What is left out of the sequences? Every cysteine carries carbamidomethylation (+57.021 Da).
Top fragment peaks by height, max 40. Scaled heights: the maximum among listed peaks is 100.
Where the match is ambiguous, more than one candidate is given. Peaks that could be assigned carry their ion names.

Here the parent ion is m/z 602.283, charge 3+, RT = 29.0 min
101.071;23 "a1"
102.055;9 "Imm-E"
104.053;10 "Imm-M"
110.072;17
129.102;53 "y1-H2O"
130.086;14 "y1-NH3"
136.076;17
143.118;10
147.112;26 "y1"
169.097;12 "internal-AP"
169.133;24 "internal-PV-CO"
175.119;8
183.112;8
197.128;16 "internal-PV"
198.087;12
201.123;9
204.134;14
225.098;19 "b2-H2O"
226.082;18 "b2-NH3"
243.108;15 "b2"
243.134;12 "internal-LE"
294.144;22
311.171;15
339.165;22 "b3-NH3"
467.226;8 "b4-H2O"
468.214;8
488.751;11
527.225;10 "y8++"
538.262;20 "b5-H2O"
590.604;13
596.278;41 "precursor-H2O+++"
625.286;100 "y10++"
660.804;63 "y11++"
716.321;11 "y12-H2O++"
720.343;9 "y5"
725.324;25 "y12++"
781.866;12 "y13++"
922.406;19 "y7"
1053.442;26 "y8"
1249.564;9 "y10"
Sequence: QNLEAPVMSDRECQK, probability 99%
Mods: only the fixed ones; Intensity explained: 79%; Protein match: Probable inactive serine protease 37 (PRSS37, A4D1T9); Position in protein: 151-165; Species: Homo sapiens; Observed mass: 1803.827 Da

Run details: Species of origin: Homo sapiens. Digestion protease: trypsin. Ions fragmented via HCD.